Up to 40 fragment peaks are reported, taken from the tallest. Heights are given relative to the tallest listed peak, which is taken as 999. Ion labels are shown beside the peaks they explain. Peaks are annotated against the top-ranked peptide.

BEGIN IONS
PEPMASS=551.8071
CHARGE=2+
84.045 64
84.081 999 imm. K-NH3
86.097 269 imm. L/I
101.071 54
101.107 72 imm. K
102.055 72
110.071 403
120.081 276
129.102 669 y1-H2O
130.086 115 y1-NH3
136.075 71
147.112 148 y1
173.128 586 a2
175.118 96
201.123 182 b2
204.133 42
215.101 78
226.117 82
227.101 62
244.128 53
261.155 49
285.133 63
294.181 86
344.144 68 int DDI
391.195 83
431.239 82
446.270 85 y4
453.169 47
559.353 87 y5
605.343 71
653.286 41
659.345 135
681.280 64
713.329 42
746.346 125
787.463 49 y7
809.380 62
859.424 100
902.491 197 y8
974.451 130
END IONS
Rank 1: TVDDILGNKK - 0.98
Modifications: none | Elemental formula: C47H83N13O17 | Mass error: -3.0 ppm | Explained intensity: 58% | Backbone bonds with an ion: 5 of 9 | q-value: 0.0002 | Precursor neutral mass: 1101.600 Da | Order not fixed by the main ion series: T1-V2, D4-I5, G7-K9

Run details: Species listed for the study: Aedes aegypti and Dengue virus. Digestion of the proteins employed trypsin.